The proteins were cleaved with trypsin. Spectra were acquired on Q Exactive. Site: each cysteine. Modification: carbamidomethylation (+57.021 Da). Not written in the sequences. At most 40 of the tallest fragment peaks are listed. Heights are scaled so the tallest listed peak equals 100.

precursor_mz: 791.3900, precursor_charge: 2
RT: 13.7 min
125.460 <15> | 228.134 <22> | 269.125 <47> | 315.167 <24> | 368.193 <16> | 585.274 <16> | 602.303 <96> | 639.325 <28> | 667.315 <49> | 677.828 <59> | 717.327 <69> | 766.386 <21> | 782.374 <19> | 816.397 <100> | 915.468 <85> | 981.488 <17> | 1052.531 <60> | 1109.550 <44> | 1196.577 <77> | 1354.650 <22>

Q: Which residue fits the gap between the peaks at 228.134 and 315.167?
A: The spacing of 87.033 matches serine (S), whose residue mass is 87.032.

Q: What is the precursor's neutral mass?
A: A neutral mass of 1580.765 Da follows from (m/z − 1.00728) × 2.

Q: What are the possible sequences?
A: GAVSASGHVVDQQGGGR - 99%

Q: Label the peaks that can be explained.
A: y6 at 602.30, y7 at 717.33, y8 at 816.40, y9 at 915.47, y10 at 1052.53, y11 at 1109.55, y12 at 1196.58, y14 at 1354.65, y14^2+ at 677.83, b3 at 228.13, b4 at 315.17, b8 at 667.32, b9 at 766.39, y6-NH3 at 585.27, b5-H2O at 368.19, a8 at 639.33

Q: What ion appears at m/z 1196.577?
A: m/z 1196.577 is y12: the last 12 residues (SGHVVDQQGGGR), charge 1+.